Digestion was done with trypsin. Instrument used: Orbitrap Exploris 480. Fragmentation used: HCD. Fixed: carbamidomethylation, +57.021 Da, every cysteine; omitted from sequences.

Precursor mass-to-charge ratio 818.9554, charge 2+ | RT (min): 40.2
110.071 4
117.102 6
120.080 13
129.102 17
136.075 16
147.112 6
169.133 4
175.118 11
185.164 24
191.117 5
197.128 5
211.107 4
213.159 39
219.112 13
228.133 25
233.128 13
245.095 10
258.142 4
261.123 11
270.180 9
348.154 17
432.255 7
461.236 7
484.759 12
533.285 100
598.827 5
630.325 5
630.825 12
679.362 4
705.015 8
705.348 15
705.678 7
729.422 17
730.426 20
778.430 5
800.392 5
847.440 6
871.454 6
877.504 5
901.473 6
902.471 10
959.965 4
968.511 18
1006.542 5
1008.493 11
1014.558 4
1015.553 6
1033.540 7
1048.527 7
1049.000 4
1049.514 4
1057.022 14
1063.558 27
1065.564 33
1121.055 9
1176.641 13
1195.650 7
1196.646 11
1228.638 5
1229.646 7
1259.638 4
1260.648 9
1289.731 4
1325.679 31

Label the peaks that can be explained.
175.118 → y1
432.255 → y4
871.454 → y9
968.511 → y10
484.759 → y10++
1065.564 → y11
533.285 → y11++
1325.679 → y13
213.159 → b2
185.164 → a2
169.133 → int VP-CO
197.128 → int VP
233.128 → int PY-CO
258.142 → int VSA
261.123 → int PY
136.075 → immonium Y

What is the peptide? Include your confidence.
IVVPYPPGGPLDVSAR - confident, 99%

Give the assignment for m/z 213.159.
m/z 213.159 is labelled b2, which refers to the first 2 residues (IV), charge 1+.

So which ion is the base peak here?
What appears at m/z 533.285 is y11++, namely the last 11 residues (PPGGPLDVSAR), charge 2+.

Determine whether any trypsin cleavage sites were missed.
Missed cleavages: none.

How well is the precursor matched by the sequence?
By calculation the m/z is 818.9565, which means an error of -1.3 ppm.